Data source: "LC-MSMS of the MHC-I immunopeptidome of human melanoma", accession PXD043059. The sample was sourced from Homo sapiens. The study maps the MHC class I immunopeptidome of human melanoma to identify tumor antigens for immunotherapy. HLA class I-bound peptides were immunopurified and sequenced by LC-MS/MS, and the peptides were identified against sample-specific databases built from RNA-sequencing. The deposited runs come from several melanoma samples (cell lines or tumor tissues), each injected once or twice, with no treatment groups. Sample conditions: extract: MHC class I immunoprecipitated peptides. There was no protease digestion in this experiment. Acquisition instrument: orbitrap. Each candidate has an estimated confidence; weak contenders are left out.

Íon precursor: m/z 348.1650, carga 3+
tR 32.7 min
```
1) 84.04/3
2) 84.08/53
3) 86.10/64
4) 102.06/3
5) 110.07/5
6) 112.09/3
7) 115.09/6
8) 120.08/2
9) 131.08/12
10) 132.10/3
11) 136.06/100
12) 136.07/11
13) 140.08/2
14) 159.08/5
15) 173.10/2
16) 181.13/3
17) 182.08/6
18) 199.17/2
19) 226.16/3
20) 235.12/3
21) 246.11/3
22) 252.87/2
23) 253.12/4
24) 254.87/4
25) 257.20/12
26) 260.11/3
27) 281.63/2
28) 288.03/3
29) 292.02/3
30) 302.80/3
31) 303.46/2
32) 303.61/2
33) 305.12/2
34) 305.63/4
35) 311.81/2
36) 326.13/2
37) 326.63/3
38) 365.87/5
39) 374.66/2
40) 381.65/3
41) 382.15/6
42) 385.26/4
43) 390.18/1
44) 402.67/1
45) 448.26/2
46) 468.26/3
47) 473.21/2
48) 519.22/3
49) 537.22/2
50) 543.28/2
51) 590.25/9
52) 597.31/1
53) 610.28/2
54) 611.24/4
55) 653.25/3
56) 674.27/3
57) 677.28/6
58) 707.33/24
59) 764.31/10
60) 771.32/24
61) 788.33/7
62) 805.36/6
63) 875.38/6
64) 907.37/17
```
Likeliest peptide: ISAPHM[Oxidation]HAY
Confidence: 99%
PTMs: oxidation on M6; Monoisotopic mass: 1041.4702 Da; Mass error: +2.8 ppm; Bonds covered: 6 of 8; From protein: Protein-L-isoaspartate(D-aspartate) O-methyltransferase (PCMT1, P22061); Location: 59-67; Protein's organism: Homo sapiens; Neutral mass: 1041.473 Da; Residues the ladder does not order: I1-A3
Peak labels:
ion	m/z
imm L/I	86.10
imm H	110.07
imm Y	136.07
y1+	182.08
y2+	253.12
internal PHM[Oxidation]	382.15
y3+	390.18
y4-CH4SO+	473.21
internal PHM[Oxidation]H	519.22
y4+	537.22
internal PHM[Oxidation]HA	590.25
y5-CH4SO+	610.28
y5+	674.27
y6+	771.32